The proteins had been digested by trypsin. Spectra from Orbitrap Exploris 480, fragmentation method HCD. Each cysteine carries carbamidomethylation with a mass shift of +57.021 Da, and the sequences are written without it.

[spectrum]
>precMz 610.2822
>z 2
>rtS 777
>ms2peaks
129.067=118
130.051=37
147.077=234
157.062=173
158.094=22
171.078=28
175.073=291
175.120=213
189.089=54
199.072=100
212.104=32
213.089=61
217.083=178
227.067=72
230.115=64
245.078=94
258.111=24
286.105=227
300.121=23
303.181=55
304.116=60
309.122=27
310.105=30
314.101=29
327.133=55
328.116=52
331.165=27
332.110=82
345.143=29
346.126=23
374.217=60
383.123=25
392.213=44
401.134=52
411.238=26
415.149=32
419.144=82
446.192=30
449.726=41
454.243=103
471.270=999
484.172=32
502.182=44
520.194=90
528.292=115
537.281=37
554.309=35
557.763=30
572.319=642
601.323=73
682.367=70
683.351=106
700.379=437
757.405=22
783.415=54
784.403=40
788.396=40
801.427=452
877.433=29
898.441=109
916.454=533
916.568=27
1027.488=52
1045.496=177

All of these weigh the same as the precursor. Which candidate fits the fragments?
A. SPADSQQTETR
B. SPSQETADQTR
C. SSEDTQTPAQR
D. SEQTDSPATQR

C: SSEDTQTPAQR.

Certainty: 99%
Peak annotations:
- y1, 175.12
- y2, 303.18
- y3, 374.22
- y4, 471.27
- y5, 572.32
- y6, 700.38
- y7, 801.43
- y8, 916.45
- y9, 1045.50
- b2, 175.07
- b3, 304.12
- b4, 419.14
- b5, 520.19
- y1-17, 158.09
- y4-17, 454.24
- y5-18, 554.31
- y6-18, 682.37
- y6-17, 683.35
- y7-18, 783.42
- y7-17, 784.40
- y7-18(2+), 392.21
- y8-18, 898.44
- y8-18(2+), 449.73
- y9-18, 1027.49
- y10-18(2+), 557.76
- b2-18, 157.06
- b3-18, 286.11
- b4-18, 401.13
- b5-18, 502.18
- a2, 147.08
- int. SE-28, 189.09
- int. SE-18, 199.07
- int. TQ-18, 212.10
- int. SE, 217.08
- int. ED-18, 227.07
- int. TQ, 230.12
- int. ED, 245.08
- int. SED-18, 314.10
- int. DTQ-18, 327.13
- int. EDT-18, 328.12
- int. TQT, 331.17
- int. SED, 332.11
- int. DTQ, 345.14
- int. EDT, 346.13
- int. DTQT, 446.19